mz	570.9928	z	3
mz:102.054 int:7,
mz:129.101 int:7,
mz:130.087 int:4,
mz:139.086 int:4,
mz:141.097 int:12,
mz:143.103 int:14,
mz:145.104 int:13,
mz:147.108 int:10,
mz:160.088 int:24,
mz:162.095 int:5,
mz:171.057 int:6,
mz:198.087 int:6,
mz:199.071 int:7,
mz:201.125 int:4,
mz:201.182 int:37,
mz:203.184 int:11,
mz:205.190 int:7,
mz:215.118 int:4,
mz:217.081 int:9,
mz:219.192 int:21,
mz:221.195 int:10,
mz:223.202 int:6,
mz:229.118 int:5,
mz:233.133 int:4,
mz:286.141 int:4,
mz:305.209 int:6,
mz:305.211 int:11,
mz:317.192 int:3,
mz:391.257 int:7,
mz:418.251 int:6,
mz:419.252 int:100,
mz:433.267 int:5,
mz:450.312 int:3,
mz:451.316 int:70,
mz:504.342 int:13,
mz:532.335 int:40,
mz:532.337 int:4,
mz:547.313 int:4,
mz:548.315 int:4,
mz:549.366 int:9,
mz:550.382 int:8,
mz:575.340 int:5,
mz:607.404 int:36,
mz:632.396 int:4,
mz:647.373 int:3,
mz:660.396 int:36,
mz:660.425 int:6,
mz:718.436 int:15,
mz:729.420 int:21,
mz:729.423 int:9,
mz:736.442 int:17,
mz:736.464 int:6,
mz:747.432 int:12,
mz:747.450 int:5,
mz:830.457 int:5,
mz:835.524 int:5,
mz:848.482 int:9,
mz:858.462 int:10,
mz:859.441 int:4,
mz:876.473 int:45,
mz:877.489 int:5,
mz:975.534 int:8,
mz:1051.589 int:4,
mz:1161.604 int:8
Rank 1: [iTRAQ8plex]-NLQSEVEGVK[iTRAQ8plex]
Conf.: near certain
Elemental formula: C60[13C]14H127N19[15N]2O24 | Calculated monoisotopic mass: 1709.9773 Da | Bonds covered: 9 of 9 | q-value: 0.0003 | Source protein: Vesicle-associated membrane protein 8 (Vamp8, O70404) | Species: Mus musculus | Precursor neutral mass: 1709.957 Da
Annotation: y1 (451.316) | y2 (550.382) | y3 (607.404) | y4 (736.442) | y5 (835.524) | y7 (1051.589) | b1 (419.252) | b2 (532.337) | b3 (660.396) | b4 (747.432) | b5 (876.473) | b6 (975.534) | b8 (1161.604) | y4-H2O (718.436) | b4-H2O (729.420) | b5-H2O (858.462) | b5-NH3 (859.441) | a1 (391.257) | a2 (504.342) | a3 (632.396) | internal SE-H2O (199.071) | internal SE (217.081) | internal EV (229.118) | internal VEG (286.141) | imm. E (102.054) | whole tag (305.211)

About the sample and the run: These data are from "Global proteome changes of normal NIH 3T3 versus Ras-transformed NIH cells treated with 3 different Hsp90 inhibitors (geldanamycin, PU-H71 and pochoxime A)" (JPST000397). The analysed material came from Mus musculus. Experimental condition: material: cultured fibroblast cells; time: 24 h treatment; medium: DMEM with 10% fetal bovine serum; mixed in run: normal NIH-3T3 and Ras-transformed NIH-3T3 cells treated with vehicle (DMSO), geldanamycin, PU-H71 or pochoxime A. The peptides come from proteins digested with trypsin. Instrument of acquisition: TripleTOF 5600.